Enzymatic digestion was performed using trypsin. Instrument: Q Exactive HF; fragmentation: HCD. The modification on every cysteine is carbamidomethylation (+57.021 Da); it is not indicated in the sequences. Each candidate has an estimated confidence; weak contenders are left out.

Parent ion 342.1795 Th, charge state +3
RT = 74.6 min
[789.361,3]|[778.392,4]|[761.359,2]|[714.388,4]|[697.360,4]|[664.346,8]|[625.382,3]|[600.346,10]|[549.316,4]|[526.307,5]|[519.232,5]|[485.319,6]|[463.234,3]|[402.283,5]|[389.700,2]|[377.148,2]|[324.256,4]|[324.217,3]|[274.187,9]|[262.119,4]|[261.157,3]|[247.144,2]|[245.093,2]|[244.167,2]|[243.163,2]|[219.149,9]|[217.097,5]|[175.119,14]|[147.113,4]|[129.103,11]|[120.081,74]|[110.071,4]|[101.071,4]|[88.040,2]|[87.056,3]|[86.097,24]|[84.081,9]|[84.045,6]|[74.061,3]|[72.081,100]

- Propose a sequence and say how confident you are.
  VFNDM[Oxidation]KVR (99%)

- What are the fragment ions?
  72.08,V immonium
84.08,K-NH3 immonium
87.06,N immonium
88.04,D immonium
120.08,F immonium
175.12,y1
219.15,a2
247.14,b2
262.12,int. FN
274.19,y2
377.15,int. FND
389.70,y6++
402.28,y3
463.23,y7++
485.32,y4-CH4SO
549.32,y4
600.35,y5-CH4SO
664.35,y5
714.39,y6-CH4SO
761.36,y6-NH3
778.39,y6

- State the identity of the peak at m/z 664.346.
  The m/z 664.346 peak is y5, meaning the last 5 residues (DMKVR), charge 1+.

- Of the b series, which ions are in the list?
  b2.

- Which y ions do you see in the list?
  y1, y2, y3, y4, y5, y6 and y7.

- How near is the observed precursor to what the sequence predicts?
  A theoretical m/z of 342.1797 puts the error at -0.5 ppm.